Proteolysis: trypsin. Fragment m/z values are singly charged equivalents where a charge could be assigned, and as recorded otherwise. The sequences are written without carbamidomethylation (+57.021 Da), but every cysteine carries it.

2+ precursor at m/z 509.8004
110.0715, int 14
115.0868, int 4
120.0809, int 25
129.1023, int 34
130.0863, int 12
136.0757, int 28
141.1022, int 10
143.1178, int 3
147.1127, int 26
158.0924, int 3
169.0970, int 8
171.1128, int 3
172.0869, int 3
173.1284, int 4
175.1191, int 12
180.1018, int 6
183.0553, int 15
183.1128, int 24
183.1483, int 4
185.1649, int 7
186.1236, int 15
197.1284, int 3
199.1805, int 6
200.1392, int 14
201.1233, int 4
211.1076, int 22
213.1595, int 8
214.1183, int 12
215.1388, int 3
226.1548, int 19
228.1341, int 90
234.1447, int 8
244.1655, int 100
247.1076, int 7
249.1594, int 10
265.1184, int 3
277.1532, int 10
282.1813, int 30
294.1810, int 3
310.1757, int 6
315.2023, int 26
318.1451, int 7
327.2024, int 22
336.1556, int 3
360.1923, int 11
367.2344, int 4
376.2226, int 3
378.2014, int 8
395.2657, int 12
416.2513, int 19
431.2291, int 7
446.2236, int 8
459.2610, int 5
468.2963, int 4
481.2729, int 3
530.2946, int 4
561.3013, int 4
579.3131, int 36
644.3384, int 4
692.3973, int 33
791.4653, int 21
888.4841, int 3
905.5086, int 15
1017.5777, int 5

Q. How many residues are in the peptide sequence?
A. Residues: 9.

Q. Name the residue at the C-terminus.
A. Residue: lysine (K).

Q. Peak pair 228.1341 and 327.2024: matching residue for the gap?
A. Gap of 99.0683 observed, consistent with residue mass 99.0684 for valine (V).

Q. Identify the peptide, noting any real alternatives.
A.
- INVLYTAPK - 99%

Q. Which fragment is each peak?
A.
- 129.10: y1-H2O
- 130.09: y1-NH3
- 136.08: Y immonium
- 141.10: int AP-CO
- 147.11: y1
- 169.10: int AP
- 185.16: int VL-CO
- 186.12: int NV-CO
- 200.14: a2
- 211.11: b2-NH3
- 213.16: int VL
- 214.12: int NV
- 226.15: y2-H2O
- 228.13: b2
- 244.17: y2
- 247.11: int YT-H2O
- 249.16: int LY-CO
- 265.12: int YT
- 277.15: int LY
- 310.18: b3-NH3
- 315.20: y3
- 318.15: int YTA-H2O
- 327.20: b3
- 336.16: int YTA
- 360.19: int LYT-H2O
- 376.22: int VLY
- 378.20: int LYT
- 416.25: y4
- 561.30: y5-H2O
- 579.31: y5
- 692.40: y6
- 791.47: y7
- 888.48: y8-NH3
- 905.51: y8

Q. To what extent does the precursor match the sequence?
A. Computed m/z 509.8002, giving +0.4 ppm error.

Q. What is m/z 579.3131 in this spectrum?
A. Identity of m/z 579.3131: y5 - the last 5 residues (YTAPK), charge 1+.

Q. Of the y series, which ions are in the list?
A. y1, y2, y3, y4, y5, y6, y7 and y8.

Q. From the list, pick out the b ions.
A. b2 and b3.